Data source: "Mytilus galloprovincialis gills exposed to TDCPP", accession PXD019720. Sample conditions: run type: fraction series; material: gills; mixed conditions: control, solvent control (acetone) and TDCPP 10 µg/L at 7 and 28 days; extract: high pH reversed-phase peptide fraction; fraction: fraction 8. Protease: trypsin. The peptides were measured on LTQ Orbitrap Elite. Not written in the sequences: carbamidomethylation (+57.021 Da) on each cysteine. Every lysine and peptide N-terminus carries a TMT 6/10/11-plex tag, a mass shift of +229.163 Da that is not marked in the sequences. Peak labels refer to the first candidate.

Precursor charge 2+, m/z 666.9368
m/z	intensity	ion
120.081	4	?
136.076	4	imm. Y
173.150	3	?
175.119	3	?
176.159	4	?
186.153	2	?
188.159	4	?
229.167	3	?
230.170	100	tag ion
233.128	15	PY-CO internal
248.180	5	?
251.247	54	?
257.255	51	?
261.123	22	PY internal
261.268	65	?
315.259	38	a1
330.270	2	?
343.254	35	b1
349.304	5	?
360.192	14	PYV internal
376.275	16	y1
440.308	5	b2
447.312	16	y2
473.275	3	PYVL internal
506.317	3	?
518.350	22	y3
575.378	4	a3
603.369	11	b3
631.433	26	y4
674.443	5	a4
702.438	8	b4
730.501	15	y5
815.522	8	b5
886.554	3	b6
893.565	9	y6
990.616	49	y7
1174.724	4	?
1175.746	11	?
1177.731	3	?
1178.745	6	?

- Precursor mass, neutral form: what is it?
  From (m/z − 1.00728) × 2 we get 1331.859 Da.

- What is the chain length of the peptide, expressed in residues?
  It has 8 residues.

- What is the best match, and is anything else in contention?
  LPYVLAAK, probability 0.99

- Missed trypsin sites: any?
  It has none.

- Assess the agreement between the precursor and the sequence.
  The theoretical value, m/z 666.9364, yields a relative error of +0.6 ppm.

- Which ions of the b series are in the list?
  b1, b2, b3, b4, b5 and b6.